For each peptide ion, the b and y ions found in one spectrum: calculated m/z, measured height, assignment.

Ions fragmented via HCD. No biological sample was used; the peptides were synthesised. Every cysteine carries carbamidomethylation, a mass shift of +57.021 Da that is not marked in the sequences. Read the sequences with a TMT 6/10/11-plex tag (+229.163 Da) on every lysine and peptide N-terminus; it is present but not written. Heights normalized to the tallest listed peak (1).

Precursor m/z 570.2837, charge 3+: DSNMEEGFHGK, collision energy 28
285.682 (1.000) <y3^2+>
359.216 (0.130) <y4^2+>
376.276 (0.090) <y1>
387.727 (0.380) <y5^2+>
433.297 (0.890) <y2>
452.248 (0.280) <y6^2+>
546.272 (0.090) <b3>
582.289 (0.020) <y8^2+>
638.777 (0.270) <b9^2+>
667.288 (0.060) <b10^2+>
677.313 (0.160) <b4>
682.827 (0.030) <y10^2+>
717.424 (0.040) <y4>
774.446 (0.080) <y5>
806.355 (0.210) <b5>
935.398 (0.200) <b6>
992.419 (0.320) <b7>
1139.488 (0.290) <b8>

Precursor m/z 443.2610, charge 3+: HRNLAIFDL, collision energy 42
132.102 (0.610) <y1>
184.118 (0.040) <b1^2+>
247.129 (0.140) <y2>
262.169 (0.100) <b2^2+>
319.190 (0.450) <b3^2+>
367.229 (0.620) <b1>
375.732 (0.650) <b4^2+>
411.251 (1.000) <b5^2+>
467.793 (0.190) <b6^2+>
523.330 (0.020) <b2>
541.327 (0.020) <b7^2+>
598.841 (0.060) <b8^2+>
637.373 (0.060) <b3>
750.457 (0.120) <b4>
821.494 (0.280) <b5>
934.578 (0.040) <b6>

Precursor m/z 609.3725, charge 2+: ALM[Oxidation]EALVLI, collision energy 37
132.102 (0.050) <y1>
245.186 (0.330) <y2>
301.207 (0.030) <b1>
414.291 (0.110) <b2>
561.327 (0.130) <b3>
690.369 (0.650) <b4>
761.406 (1.000) <b5>
874.491 (0.940) <b6>
973.559 (0.260) <b7>
1086.643 (0.020) <b8>

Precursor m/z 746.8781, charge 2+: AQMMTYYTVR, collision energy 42
175.119 (1.000) <y1>
274.187 (0.190) <y2>
301.207 (0.550) <b1>
375.235 (0.110) <y3>
429.266 (0.730) <b2>
538.298 (0.100) <y4>
560.306 (0.630) <b3>
691.347 (0.490) <b4>
701.362 (0.090) <y5>
792.395 (0.550) <b5>
802.409 (0.060) <y6>
933.450 (0.060) <y7>
955.458 (0.190) <b6>
1064.490 (0.080) <y8>
1118.521 (0.060) <b7>
1192.549 (0.060) <y9>